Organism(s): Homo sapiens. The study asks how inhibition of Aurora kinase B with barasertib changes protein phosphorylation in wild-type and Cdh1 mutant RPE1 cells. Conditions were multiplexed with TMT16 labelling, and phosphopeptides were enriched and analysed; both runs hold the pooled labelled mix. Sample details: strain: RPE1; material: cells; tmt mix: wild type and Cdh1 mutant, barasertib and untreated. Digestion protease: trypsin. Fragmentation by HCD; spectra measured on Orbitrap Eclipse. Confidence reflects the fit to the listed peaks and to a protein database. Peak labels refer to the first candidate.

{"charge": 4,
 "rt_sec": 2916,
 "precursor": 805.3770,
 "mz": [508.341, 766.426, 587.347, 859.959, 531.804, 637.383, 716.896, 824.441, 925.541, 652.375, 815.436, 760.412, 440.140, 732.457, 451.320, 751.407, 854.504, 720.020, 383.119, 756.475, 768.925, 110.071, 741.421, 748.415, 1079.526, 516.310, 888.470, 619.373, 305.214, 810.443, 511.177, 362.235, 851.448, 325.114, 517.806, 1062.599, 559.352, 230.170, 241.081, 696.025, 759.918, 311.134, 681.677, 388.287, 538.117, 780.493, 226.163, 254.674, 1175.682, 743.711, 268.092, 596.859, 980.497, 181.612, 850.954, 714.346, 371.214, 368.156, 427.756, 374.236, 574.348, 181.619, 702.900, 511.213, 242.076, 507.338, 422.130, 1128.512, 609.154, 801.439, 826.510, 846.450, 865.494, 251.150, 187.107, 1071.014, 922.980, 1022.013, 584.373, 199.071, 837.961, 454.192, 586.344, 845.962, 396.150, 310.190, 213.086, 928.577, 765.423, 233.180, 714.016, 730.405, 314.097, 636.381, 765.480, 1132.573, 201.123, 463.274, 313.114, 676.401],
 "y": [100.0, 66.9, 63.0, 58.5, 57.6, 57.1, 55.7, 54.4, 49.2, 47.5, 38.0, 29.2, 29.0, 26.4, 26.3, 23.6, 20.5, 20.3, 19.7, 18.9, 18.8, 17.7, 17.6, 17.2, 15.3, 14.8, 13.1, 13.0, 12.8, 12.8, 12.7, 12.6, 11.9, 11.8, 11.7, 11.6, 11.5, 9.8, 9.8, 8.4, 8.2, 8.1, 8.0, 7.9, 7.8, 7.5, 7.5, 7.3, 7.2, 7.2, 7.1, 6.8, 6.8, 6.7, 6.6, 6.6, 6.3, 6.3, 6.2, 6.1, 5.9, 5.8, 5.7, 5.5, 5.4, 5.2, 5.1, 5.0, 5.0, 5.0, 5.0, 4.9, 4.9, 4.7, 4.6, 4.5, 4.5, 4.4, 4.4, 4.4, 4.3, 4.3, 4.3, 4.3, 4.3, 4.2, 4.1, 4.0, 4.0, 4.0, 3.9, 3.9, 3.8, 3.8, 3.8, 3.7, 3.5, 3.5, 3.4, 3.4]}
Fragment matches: 508.341 [y2], 766.426 [y4], 587.347 [b4], 859.959 [b15^2], 531.804 [b9^2], 637.383 [y3], 716.896 [b12^2], 824.441 [b14^2], 925.541 [b8], 652.375 [b11^2], 815.436 [b14-H2O^2], 760.412 [b13^2], 451.320 [y1], 751.407 [b13-H2O^2], 854.504 [b7], 110.071 [Imm-H], 741.421 [b6], 748.415 [y4-H2O], 516.310 [b3], 888.470 [b16^2], 619.373 [y3-H2O], 305.214 [whole tag], 362.235 [b1], 851.448 [b15-NH3^2], 1062.599 [b9], 559.352 [a4], 226.163 [y1^2], 254.674 [y2^2], 1175.682 [b10], 980.497 [b18-H3PO4^2], 850.954 [b15-H2O^2], 1128.512 [b20-H3PO4^2], 826.510 [a7], 865.494 [y5], 251.150 [int. HL], 922.980 [b17-H3PO4^2], 310.190 [y3-H2O^2]
Call: [TMTpro]-GPGAPGLAHLQESQAGS[Phospho]DT[Phospho]DVEEGK[TMTpro]
Match probability: 90%
Chemical formula: C117[13C]14H212N32[15N]4O53P2
Mass error: -1.2 ppm
Cleavages seen: 19 of 24
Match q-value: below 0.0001
Protein match: Mediator of DNA damage checkpoint protein 1 (MDC1, Q14676)
Protein positions: 360-384
Order taken from the database: P2-G3, P5-G6, S17-D20